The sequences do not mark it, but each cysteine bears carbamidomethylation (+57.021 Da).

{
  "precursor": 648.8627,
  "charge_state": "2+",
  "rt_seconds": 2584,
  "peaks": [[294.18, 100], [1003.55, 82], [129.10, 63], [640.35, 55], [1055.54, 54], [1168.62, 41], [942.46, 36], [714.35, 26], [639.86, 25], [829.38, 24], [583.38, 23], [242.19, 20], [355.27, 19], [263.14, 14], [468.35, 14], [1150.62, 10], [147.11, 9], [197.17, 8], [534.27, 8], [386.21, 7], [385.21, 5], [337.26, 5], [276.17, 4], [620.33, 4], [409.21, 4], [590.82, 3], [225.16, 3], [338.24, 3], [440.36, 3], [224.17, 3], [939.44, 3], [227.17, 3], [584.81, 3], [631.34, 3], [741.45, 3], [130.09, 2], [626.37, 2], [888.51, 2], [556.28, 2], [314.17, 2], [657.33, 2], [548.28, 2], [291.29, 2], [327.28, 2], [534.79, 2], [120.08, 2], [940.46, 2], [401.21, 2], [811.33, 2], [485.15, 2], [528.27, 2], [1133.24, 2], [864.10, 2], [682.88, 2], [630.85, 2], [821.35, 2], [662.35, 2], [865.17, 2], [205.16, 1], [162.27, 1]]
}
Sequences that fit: {"KLIIDGTFDFK": 0.99}
Mass error: -1.3 ppm
Cleavages seen: 10 of 10
Measured neutral mass: 1295.711 Da
What each peak is:
immonium F: 120.08
y1-H2O: 129.10
y1-NH3: 130.09
y1: 147.11
b2-H2O: 224.17
b2-NH3: 225.16
LI internal: 227.17
b2: 242.19
y2-H2O: 276.17
y2: 294.18
a3: 327.28
b3-H2O: 337.26
b3-NH3: 338.24
b3: 355.27
y3: 409.21
a4: 440.36
b4: 468.35
y9²⁺: 528.27
y4: 556.28
b5: 583.38
y10²⁺: 584.81
p-H2O²⁺: 639.86
p-NH3²⁺: 640.35
y5: 657.33
y6: 714.35
b7: 741.45
y7: 829.38
b8: 888.51
y8: 942.46
b9: 1003.55
y9: 1055.54
b10: 1150.62
y10: 1168.62

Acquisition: Recorded for this sample: run type: standard. Note that fragmentation was by HCD. The peptides are synthetic standards.